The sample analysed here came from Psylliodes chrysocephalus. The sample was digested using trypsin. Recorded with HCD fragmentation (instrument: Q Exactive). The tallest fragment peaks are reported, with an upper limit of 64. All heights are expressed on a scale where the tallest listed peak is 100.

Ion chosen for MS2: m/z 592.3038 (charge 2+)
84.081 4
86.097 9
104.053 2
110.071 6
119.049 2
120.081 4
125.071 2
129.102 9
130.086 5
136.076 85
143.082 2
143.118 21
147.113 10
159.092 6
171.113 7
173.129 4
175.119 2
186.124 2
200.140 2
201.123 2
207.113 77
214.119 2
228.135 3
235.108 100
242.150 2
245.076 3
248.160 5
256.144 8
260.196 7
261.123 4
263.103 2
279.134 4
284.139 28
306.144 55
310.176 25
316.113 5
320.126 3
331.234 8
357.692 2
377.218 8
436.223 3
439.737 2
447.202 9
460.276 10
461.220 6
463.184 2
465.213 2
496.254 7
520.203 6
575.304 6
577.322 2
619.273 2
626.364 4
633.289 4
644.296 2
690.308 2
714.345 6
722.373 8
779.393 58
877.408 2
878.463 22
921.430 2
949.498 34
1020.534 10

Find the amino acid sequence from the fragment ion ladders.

The neutral mass calculated from the precursor m/z 592.3038 and charge 2+ is 1182.593 Da.

The y-ion series, read from the C-terminus, with a start of 19.018 (water plus a proton):
y1 147.113: +128.095 = K
y2 260.196: +113.083 = L/I
y3 331.234: +71.038 = A
y4 460.276: +129.042 = E
y5 575.304: +115.028 = D
y6 722.373: +147.069 = F
y7 779.393: +57.020 = G
y8 878.463: +99.070 = V
y9 949.498: +71.035 = A
y10 1020.534: +71.036 = A
Step from the final y ion to the whole peptide (MH+): 163.07 = Y

b ladder from the N-terminus, baseline proton = 1.007:
b2 235.108: +234.101 = a gap that could be A + Y, or F + S, or H + P
b3 306.144: +71.036 = A

Spectrum assigned to YAAVGFDEALK (calc. 1182.592 Da). Caveat: nothing in these steps tells L from I.

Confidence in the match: confident
Assigned peaks:
- 147.113: y1
- 260.196: y2
- 331.234: y3
- 460.276: y4
- 575.304: y5
- 722.373: y6
- 779.393: y7
- 878.463: y8
- 439.737: y8^2
- 949.498: y9
- 1020.534: y10
- 235.108: b2
- 306.144: b3
- 129.102: y1-H2O
- 130.086: y1-NH3
- 207.113: a2
- 143.082: AA internal
- 143.118: AV-CO internal
- 171.113: AV internal
- 228.135: AVG internal
- 242.150: AAV internal
- 245.076: DE internal
- 263.103: FD internal
- 316.113: DEA internal
- 320.126: GFD internal
- 463.184: FDEA internal
- 84.081: Imm-K-NH3
- 86.097: Imm-L/I
- 120.081: Imm-F
- 136.076: Imm-Y